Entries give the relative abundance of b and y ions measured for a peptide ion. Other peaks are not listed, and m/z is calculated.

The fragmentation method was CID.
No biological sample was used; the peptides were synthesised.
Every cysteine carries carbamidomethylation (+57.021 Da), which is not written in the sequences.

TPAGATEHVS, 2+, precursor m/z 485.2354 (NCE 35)
199.108   100 "b2+"
205.118   60 "y2+"
270.145   90 "b3+"
327.166   40 "b4+"
342.177   40 "y3+"
383.180   759 "b8++"
386.185   70 "y8++"
398.203   50 "b5+"
432.714   999 "b9++"
434.712   420 "y9++"
471.220   70 "y4+"
499.251   10 "b6+"
572.267   140 "y5+"
628.294   40 "b7+"
643.305   80 "y6+"
700.326   210 "y7+"
765.353   310 "b8+"
771.363   230 "y8+"

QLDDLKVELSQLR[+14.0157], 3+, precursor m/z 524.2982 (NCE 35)
189.135   40 "y1+"
215.642   10 "y3++"
242.150   50 "b2+"
259.158   50 "y4++"
302.219   140 "y2+"
315.700   90 "y5++"
357.177   50 "b3+"
380.222   20 "y6++"
406.729   10 "b7++"
430.277   320 "y3+"
471.251   50 "b8++"
472.204   70 "b4+"
493.803   210 "y8++"
517.309   410 "y4+"
550.345   999 "y9++"
571.309   10 "b10++"
585.288   20 "b5+"
607.859   110 "y10++"
630.393   330 "y5+"
635.338   20 "b11++"
665.372   360 "y11++"
713.383   20 "b6+"
721.914   50 "y12++"
759.436   160 "y6+"
858.504   90 "y7+"

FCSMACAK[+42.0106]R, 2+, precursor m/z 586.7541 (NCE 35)
175.119   30 "y1+"
308.106   310 "b2+"
345.224   80 "y2+"
395.138   90 "b3+"
416.262   110 "y3+"
433.205   10 "y7++"
513.220   90 "y8++"
526.179   40 "b4+"
576.292   270 "y4+"
597.216   20 "b5+"
647.329   340 "y5+"
757.247   30 "b6+"
778.370   170 "y6+"
828.284   20 "b7+"
865.402   999 "y7+"
998.389   70 "b8+"
1025.432   20 "y8+"

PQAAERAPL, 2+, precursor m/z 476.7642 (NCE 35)
226.119   410 "b2+"
229.155   150 "y2+"
297.156   170 "b3+"
300.192   30 "y3+"
327.172   20 "b6++"
362.690   50 "b7++"
368.193   50 "b4+"
411.217   140 "b8++"
428.238   50 "y8++"
456.293   70 "y4+"
497.235   20 "b5+"
585.336   110 "y5+"
653.337   40 "b6+"
656.373   300 "y6+"
724.374   180 "b7+"
727.410   999 "y7+"
821.426   80 "b8+"
855.468   70 "y8+"

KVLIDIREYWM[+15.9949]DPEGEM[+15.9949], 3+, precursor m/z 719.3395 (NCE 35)
352.117   40 "y3+"
484.300   10 "b8++"
565.832   50 "b9++"
569.366   40 "b5+"
578.213   100 "y5+"
658.872   110 "b10++"
682.450   50 "b6+"
693.240   130 "y6+"
732.389   180 "b11++"
737.784   10 "y11++"
789.903   350 "b12++"
794.326   20 "y12++"
838.551   40 "b7+"
840.275   40 "y7+"
851.840   20 "y13++"
902.951   470 "b14++"
908.382   20 "y14++"
931.461   140 "b15++"
964.924   40 "y15++"
967.594   10 "b8+"
995.983   999 "b16++"
1014.458   60 "y16++"
1026.354   30 "y8+"

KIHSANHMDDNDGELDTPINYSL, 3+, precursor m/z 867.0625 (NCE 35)
382.197   66 "y3+"
394.712   26 "b7++"
460.232   26 "b8++"
496.240   66 "y4+"
517.745   39 "b9++"
575.259   79 "b10++"
632.280   26 "b11++"
689.794   145 "b12++"
706.377   460 "y6+"
718.305   53 "b13++"
788.416   197 "b7+"
807.425   197 "y7+"
839.368   289 "b15++"
896.881   539 "b16++"
922.452   53 "y8+"
947.405   999 "b17++"
1035.536   131 "y9+"
1052.474   749 "b19++"
1109.495   789 "b20++"
1110.971   434 "y20++"
1191.027   907 "b21++"
1221.600   53 "y11+"
1234.543   105 "b22++"
1236.043   79 "y22++"

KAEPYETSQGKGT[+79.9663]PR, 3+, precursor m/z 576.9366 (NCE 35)
175.119   70 "y1+"
213.621   20 "b4++"
255.607   30 "y4++"
272.172   999 "y2+"
329.182   90 "b3+"
348.165   20 "y6++"
412.195   40 "y7++"
426.235   30 "b4+"
453.186   10 "y3+"
455.711   60 "y8++"
506.235   70 "y9++"
510.207   70 "y4+"
546.254   50 "b10++"
570.756   150 "y10++"
589.298   10 "b5+"
610.301   30 "b11++"
638.302   10 "y5+"
652.288   80 "y11++"
695.324   80 "y6+"
700.814   280 "y12++"
718.341   70 "b6+"
729.319   190 "b13++"
765.335   100 "y13++"
800.854   320 "y14++"
819.388   50 "b7+"
823.382   10 "y7+"
906.420   20 "b8+"
910.414   20 "y8+"
1034.479   30 "b9+"
1091.500   20 "b10+"

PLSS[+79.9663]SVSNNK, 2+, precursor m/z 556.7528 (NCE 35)
211.144   230 "b2+"
261.156   80 "y2+"
298.176   130 "b3+"
324.669   10 "y6++"
375.199   120 "y3+"
451.684   30 "y8++"
462.231   460 "y4+"
465.174   100 "b4+"
508.226   999 "y9++"
561.299   20 "y5+"
648.331   220 "y6+"
651.275   90 "b6+"
738.307   30 "b7+"
815.329   60 "y7+"
852.350   50 "b8+"
902.362   320 "y8+"
966.393   40 "b9+"
1015.446   50 "y9+"